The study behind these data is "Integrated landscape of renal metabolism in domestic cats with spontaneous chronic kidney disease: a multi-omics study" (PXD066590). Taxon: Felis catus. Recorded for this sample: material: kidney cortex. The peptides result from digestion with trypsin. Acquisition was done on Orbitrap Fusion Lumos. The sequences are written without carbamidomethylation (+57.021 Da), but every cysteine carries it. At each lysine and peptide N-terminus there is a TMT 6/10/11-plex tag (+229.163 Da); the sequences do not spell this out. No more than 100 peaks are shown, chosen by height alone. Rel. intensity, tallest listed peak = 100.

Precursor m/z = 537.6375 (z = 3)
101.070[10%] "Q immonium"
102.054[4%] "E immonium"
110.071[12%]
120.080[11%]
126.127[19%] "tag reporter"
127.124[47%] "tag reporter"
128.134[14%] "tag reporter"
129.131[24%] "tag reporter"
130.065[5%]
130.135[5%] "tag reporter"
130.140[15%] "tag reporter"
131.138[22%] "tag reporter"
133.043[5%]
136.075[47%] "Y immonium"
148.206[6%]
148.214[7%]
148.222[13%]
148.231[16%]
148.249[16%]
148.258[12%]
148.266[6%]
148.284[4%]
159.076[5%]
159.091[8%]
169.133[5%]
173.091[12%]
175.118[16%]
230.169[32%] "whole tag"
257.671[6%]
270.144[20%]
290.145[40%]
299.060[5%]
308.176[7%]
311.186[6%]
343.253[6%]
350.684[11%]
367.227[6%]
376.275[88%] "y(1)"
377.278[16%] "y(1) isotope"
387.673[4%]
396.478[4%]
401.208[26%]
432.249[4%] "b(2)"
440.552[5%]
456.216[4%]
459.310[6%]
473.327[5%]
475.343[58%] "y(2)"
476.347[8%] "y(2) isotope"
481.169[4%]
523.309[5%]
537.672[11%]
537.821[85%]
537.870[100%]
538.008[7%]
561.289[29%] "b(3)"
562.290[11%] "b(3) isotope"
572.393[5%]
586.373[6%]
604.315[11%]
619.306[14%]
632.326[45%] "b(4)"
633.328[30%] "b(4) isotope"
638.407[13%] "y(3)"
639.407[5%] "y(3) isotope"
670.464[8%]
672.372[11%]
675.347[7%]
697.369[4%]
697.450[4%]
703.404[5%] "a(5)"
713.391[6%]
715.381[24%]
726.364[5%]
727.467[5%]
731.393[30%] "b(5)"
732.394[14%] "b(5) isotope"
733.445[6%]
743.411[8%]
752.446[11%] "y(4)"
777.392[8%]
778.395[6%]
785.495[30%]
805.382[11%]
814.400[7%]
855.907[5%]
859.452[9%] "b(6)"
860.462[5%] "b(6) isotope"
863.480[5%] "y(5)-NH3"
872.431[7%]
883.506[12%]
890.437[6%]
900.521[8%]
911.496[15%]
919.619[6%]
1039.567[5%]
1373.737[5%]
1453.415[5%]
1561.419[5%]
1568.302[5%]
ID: MAEAVQNYVK, high, 99%
Molecular formula: C66[13C]8H121N15[15N]2O20S
Monoisotopic mass: 1609.8904 Da
Error: +0.2 ppm
Explained intensity: 44%
Backbone bonds with an ion: 8 of 9
Protein: thioredoxin-disulfide reductase (NADPH) (TXNRD2, A0ABI7ZIH2)
Stretches of unproven order: M1-A2